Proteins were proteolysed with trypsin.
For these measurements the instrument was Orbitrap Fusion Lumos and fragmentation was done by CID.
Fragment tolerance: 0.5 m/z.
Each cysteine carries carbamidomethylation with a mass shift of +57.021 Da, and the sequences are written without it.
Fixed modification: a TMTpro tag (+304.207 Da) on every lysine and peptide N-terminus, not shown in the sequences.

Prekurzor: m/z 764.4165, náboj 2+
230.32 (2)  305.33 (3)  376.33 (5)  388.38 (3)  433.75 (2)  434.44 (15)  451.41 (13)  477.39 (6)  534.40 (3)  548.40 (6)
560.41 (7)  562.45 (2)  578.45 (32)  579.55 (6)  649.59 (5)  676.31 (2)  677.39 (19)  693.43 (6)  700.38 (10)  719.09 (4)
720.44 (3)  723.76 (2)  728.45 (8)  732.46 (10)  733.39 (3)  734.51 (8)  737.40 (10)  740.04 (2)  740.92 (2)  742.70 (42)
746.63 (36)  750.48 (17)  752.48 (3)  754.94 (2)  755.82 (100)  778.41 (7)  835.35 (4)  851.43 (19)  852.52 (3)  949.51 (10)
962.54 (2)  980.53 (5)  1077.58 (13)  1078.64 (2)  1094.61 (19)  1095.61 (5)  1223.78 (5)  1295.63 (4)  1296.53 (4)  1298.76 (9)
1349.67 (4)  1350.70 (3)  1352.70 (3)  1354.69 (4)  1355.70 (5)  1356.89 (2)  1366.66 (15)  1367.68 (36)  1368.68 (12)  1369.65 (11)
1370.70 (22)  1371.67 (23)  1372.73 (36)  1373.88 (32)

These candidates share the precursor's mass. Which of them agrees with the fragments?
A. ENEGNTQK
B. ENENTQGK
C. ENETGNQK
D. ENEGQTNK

(C)

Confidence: near certain, 99%
Explained peaks: 451.41 [y1 +K] | 693.43 [y3 +NQ] | 750.48 [y4 +G] | 851.43 [y5 +T] | 980.53 [y6 +E] | 1094.61 [y7 +N] | 548.40 [b2 +EN] | 677.39 [b3 +E] | 778.41 [b4 +T] | 835.35 [b5 +G] | 949.51 [b6 +N] | 1077.58 [b7 +Q] | 562.45 [y2-NH3] | 732.46 [y4-H2O] | 962.54 [y6-H2O] | 434.44 [b1 or y1-NH3] | 755.82 [precursor-H2O++] | 852.52 [y5 isotope] | 1078.64 [b7 isotope] | 1095.61 [y7 isotope]